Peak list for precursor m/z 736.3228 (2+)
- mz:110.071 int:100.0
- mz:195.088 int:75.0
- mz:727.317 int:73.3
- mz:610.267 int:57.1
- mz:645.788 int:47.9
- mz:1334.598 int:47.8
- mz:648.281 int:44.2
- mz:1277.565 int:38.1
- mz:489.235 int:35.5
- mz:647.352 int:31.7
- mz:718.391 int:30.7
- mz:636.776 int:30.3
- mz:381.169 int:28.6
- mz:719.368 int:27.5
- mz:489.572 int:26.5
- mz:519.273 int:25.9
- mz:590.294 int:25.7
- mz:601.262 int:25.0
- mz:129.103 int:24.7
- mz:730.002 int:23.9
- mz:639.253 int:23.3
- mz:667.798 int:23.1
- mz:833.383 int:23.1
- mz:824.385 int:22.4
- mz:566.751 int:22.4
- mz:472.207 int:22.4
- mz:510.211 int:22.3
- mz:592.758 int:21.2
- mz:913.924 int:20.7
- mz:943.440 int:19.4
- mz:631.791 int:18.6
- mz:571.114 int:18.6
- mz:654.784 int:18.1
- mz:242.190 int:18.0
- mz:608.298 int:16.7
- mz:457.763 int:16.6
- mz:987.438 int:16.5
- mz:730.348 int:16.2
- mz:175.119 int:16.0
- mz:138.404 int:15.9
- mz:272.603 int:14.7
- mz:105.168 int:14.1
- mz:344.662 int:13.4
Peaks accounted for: 110.071 -> immonium H | 195.088 -> b2 | 381.169 -> b3 | 472.207 -> b8-H2O^2+ | 510.211 -> b4 | 566.751 -> b10^2+ | 601.262 -> b11-H2O^2+ | 610.267 -> b11^2+ | 636.776 -> b12-H2O^2+ | 639.253 -> b5 | 645.788 -> b12^2+ | 648.281 -> y6 | 667.798 -> y12^2+ | 727.317 -> precursor-H2O^2+ | 824.385 -> b7 | 833.383 -> y8 | 1277.565 -> y11 | 1334.598 -> y12
Top candidate: HGWEEGKHNGSAY (high, 99%)
PTMs: none
Molecular formula: C64H86N20O21
Calculated monoisotopic mass: 1470.6276 Da
Share of listed intensity explained: 58%
Bond coverage: 9 of 12
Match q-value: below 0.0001
Source protein: Carboxymuconolactone decarboxylase (Celly_1191, F0RG53)
Organism: Cellulophaga lytica
Neutral mass: 1470.631 Da

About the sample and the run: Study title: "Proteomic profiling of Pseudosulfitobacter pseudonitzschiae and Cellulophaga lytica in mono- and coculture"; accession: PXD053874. Species in the dataset: Cellulophaga lytica and Pseudosulfitobacter pseudonitzschiae. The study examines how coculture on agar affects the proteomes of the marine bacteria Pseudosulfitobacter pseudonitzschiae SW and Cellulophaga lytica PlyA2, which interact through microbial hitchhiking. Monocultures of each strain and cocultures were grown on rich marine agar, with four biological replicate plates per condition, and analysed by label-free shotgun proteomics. The sample: material: cells from agar colonies; medium: RMAR agar (1.2% agar). Digestion of the proteins employed trypsin. MS instrument: Orbitrap Exploris 480 | fragmentation: HCD.